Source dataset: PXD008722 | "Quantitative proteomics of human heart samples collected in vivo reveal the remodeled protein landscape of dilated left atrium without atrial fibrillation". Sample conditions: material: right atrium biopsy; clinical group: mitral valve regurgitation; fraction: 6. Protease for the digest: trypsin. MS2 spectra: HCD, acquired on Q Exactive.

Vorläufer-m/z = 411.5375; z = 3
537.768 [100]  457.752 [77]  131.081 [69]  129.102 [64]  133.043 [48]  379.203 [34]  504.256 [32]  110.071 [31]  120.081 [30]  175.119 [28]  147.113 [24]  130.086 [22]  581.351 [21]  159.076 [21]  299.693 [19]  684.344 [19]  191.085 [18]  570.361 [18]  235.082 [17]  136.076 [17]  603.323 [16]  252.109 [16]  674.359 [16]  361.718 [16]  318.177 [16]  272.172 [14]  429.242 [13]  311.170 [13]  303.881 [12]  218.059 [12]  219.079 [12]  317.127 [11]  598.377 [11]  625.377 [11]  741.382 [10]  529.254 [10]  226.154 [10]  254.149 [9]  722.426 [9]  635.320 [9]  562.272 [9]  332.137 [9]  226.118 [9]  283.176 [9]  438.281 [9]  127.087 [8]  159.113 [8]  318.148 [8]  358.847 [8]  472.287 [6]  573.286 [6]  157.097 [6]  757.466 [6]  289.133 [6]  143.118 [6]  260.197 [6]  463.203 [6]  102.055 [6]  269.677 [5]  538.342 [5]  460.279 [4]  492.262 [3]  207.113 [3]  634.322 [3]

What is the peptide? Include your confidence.
SAC[+57.0215]GVC[+57.0215]PGRLR
P(correct): 0.99
Not ruled out: none close

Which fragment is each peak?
[(131.081, "a2"), (133.043, "imm(C(cam))"), (159.076, "b2"), (175.119, "y1"), (299.693, "y5^2"), (317.127, "int C[+57.0215]GV"), (358.847, "y9^3"), (429.242, "y7^2"), (457.752, "y8^2"), (529.254, "y9-17^2"), (537.768, "y9^2"), (573.286, "y10^2"), (581.351, "y5-17"), (598.377, "y5"), (741.382, "y6-17")]